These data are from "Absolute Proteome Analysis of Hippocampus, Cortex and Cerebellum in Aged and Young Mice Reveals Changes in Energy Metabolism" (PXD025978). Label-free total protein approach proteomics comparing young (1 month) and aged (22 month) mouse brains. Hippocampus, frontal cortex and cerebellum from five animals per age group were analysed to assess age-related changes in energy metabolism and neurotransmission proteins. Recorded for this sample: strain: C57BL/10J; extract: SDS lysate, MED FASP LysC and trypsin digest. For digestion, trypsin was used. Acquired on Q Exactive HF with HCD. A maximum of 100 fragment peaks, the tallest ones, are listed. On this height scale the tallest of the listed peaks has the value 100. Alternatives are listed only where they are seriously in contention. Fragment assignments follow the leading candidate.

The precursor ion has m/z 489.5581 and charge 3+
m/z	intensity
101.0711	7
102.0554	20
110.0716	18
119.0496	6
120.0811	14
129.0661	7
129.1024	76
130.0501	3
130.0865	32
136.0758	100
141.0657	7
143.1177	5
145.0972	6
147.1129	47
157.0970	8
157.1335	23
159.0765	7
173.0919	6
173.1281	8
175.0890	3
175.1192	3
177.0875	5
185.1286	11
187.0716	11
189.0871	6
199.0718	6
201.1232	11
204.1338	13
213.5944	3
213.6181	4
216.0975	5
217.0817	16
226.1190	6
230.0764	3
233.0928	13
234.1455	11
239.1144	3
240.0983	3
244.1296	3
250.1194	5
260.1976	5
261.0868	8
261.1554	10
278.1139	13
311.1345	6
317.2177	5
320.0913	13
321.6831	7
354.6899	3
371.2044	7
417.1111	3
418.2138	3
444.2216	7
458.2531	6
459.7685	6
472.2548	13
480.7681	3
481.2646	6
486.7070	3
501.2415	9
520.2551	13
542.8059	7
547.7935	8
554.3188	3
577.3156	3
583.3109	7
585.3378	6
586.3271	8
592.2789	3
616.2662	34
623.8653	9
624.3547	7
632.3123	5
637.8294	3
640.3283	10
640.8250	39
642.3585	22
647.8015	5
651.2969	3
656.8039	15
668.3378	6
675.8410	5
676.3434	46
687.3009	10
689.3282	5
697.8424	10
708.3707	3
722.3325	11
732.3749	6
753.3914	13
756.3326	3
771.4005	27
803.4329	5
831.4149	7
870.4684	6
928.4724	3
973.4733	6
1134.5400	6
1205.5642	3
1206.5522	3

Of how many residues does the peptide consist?
13 residues in total.

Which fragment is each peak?
147.1129 [y1+], 234.1455 [y2+], 371.2044 [y3+], 472.2548 [y4+], 585.3378 [y5+], 642.3585 [y6+], 321.6831 [y6++], 771.4005 [y7+], 870.4684 [y8+], 973.4733 [y9+], 278.1139 [b2+], 129.1024 [y1-H2O+], 130.0865 [y1-NH3+], 753.3914 [y7-H2O+], 261.0868 [b2-NH3+], 250.1194 [a2+], 320.0913 [internal TDC], 110.0716 [imm H], 136.0758 [imm Y]

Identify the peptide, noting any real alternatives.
{"YNTDCVQ(+0.98)GLTHSK": "secure, 99%"}

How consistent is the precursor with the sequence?
theoretical_mz=489.5575; error=+1.2 ppm.

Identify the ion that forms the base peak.
For m/z 136.0758, the assignment is imm Y: the immonium ion of tyrosine.

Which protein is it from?
Sodium/potassium-transporting ATPase subunit alpha-3 (Atp1a3, Q6PIC6), residues 45 to 57.

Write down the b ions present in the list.
b2.